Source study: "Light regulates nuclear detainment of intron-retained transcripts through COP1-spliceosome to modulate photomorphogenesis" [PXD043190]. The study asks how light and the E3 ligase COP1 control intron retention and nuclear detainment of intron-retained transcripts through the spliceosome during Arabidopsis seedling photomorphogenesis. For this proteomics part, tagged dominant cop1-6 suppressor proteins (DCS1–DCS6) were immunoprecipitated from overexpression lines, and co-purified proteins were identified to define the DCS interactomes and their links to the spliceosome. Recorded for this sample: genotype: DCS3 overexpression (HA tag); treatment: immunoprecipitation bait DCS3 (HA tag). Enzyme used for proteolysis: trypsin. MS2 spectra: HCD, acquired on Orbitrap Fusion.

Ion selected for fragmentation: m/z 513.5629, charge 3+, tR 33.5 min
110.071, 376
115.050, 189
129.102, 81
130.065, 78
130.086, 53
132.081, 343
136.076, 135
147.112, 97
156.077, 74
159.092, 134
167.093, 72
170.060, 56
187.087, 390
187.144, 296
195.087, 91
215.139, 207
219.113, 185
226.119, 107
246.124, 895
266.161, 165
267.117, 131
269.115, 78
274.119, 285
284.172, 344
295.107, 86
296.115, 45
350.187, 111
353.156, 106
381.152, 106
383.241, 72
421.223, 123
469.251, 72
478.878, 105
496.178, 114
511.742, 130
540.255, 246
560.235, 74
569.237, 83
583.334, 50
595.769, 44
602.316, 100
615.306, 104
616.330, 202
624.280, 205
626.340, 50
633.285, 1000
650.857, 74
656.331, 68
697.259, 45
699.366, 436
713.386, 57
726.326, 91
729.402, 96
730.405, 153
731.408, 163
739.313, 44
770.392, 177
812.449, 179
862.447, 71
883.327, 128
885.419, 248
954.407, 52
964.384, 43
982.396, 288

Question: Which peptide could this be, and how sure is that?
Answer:
1. SWGEGHN(deam)GSGWVHK (firm, 99%)

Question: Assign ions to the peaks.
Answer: y12++ at 633.29 | a2 at 246.12 | H immonium at 110.07 | y2 at 284.17 | b2 at 274.12 | y8 at 885.42 | y10++ at 540.26 | y12-H2O++ at 624.28 | y7 at 770.39 | y2-H2O at 266.16 | W immonium at 159.09 | y9++ at 511.74 | int GEGH at 381.15 | y1 at 147.11 | int GH at 195.09 | y13++ at 726.33 | y1-H2O at 129.10 | y3 at 383.24 | int GH-CO at 167.09 | y1-NH3 at 130.09 | y5 at 626.34 | y11-H2O++ at 595.77

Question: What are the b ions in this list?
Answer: b2.

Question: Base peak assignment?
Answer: The peak at m/z 633.285 is y12++: the last 12 residues (GEGHNGSGWVHK), charge 2+.

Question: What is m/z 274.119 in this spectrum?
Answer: The peak at m/z 274.119 comes from b2, that is, the first 2 residues (SW), charge 1+.